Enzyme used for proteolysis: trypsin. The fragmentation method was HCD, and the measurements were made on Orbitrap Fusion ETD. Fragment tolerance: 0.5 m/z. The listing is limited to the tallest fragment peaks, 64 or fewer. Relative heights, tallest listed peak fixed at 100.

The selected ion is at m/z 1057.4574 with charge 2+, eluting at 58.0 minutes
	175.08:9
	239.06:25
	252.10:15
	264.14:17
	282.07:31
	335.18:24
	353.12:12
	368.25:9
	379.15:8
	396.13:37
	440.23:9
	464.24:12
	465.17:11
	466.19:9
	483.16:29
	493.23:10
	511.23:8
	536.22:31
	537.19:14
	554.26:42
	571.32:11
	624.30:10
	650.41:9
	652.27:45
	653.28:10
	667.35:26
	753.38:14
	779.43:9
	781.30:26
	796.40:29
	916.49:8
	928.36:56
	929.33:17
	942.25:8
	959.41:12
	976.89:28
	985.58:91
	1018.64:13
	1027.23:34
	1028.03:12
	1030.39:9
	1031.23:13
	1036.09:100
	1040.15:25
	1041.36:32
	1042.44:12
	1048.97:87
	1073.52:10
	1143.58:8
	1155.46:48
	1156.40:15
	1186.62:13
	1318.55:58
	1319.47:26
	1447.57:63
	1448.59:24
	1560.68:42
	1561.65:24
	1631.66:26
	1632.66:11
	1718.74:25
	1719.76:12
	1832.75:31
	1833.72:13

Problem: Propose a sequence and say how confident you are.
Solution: (carb)-THNSALEYNIFEGMEC(cam)R
Estimated confidence: 90%

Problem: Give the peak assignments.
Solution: y1 = 175.08 | b2-18 = 264.14 | b2 = 282.07 | y2 = 335.18 | a3 = 368.25 | b3-17 = 379.15 | b3 = 396.13 | y3 = 464.24 | b4 = 483.16 | b5-18 = 536.22 | b5 = 554.26 | b6-17 = 650.41 | y5 = 652.27 | y5 M+1 = 653.28 | b6 = 667.35 | b7-17 = 779.43 | y6 = 781.30 | b7 = 796.40 | y7 = 928.36 | y7 M+1 = 929.33 | b8-17 = 942.25 | b8 = 959.41 | y16(2+) = 985.58 | y8 = 1041.36 | y8 M+1 = 1042.44 | b9 = 1073.52 | y9 = 1155.46 | y9 M+1 = 1156.40 | b10 = 1186.62 | y10 = 1318.55 | y10 M+1 = 1319.47 | y11 = 1447.57 | y11 M+1 = 1448.59 | y12 = 1560.68 | y12 M+1 = 1561.65 | y13 = 1631.66 | y14 = 1718.74 | y14 M+1 = 1719.76 | y15 = 1832.75 | y15 M+1 = 1833.72

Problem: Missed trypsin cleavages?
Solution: None.

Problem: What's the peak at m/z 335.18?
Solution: It is y2 at m/z 335.18: the last 2 residues (CR), charge 1+.

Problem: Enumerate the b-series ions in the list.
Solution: b2, b3, b4, b5, b6, b7, b8, b9 and b10.